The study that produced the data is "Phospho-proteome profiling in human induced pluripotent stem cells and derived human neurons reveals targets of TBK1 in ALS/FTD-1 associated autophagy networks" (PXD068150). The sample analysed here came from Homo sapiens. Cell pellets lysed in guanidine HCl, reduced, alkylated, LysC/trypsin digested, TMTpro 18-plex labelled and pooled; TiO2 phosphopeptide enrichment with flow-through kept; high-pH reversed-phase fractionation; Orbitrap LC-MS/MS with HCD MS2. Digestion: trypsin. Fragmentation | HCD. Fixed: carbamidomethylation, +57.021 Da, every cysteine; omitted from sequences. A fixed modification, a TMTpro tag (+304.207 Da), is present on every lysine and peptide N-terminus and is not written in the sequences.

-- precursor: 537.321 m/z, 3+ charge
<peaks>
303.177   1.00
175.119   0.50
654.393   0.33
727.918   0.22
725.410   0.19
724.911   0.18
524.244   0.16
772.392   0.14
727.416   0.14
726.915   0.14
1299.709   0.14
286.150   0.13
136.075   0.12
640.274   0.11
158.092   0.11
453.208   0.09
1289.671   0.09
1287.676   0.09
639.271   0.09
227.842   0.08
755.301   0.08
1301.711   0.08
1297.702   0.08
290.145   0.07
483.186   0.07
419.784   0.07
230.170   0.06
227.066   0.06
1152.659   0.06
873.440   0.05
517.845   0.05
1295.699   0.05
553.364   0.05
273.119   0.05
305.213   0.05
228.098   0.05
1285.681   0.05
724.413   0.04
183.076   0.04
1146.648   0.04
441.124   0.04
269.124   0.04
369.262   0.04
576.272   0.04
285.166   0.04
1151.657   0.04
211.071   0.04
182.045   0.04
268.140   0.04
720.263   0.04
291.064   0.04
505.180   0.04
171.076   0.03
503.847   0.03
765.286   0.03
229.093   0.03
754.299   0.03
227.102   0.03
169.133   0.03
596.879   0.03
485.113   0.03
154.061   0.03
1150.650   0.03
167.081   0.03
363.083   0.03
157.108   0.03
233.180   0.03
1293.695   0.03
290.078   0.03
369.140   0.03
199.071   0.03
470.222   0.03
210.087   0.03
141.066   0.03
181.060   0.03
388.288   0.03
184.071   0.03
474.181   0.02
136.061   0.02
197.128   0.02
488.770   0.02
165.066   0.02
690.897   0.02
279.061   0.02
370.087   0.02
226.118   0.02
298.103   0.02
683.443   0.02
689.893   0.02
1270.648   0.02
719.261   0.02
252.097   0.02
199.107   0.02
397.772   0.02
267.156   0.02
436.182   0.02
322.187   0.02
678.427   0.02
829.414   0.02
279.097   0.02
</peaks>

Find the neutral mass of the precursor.
1608.941 Da. Working: subtract the proton mass 1.00728 from the m/z, then multiply by 3.

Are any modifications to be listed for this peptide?
None to report.

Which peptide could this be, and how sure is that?
KTPVASDQR
Confidence: 99%

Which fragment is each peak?
157.108 y1-18
158.092 y1-17
175.119 y1
285.166 y2-18
286.150 y2-17
303.177 y2
305.213 whole tag
369.262 b1^2+
419.784 b2^2+
470.222 internal PVASD
517.845 b4^2+
553.364 b5^2+
576.272 y5
596.879 b6^2+
654.393 b7^2+
772.392 y7
873.440 y8

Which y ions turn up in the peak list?
y1, y2, y5, y7 and y8.

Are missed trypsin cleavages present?
Number missed: 1, directly after K1.